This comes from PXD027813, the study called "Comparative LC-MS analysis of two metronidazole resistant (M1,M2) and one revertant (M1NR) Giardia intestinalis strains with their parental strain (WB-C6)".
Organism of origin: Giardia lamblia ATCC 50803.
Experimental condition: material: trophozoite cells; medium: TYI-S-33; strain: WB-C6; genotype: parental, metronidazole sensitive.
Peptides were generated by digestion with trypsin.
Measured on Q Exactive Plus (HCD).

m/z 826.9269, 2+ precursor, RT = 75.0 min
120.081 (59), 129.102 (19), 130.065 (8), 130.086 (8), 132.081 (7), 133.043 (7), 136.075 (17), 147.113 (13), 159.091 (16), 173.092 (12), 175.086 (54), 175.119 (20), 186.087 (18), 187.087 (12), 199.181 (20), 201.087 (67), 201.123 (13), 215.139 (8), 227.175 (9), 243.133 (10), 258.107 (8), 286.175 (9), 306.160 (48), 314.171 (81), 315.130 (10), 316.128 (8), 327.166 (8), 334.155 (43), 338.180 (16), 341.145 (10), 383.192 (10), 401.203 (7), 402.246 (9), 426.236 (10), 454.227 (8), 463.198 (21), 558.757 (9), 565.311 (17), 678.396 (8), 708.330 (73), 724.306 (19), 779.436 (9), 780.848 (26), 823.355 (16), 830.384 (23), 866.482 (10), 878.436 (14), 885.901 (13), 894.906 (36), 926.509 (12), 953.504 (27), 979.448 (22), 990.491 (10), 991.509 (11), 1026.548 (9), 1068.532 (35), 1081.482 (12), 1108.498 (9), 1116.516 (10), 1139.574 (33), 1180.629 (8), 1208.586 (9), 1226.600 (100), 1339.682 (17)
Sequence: AELISADSSTLYNIR
Assignment confidence: confident, 99%
Next best: none close
Modified residues: none; Molecular formula: C71H117N19O26; Error: -1.5 ppm; Share of listed intensity explained: 37%; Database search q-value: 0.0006; Species: Giardia intestinalis; Measured neutral mass: 1651.839 Da; Peptide ends: one end was not made by the enzyme
Assigned peaks: 136.075: imm. Y; 173.092: a2; 175.119: y1; 201.087: b2; 286.175: a3; 314.171: b3; 402.246: y3; 565.311: y4; 678.396: y5; 779.436: y6; 866.482: y7; 953.504: y8; 1068.532: y9; 1139.574: y10; 1208.586: y11-H2O; 1226.600: y11; 1339.682: y12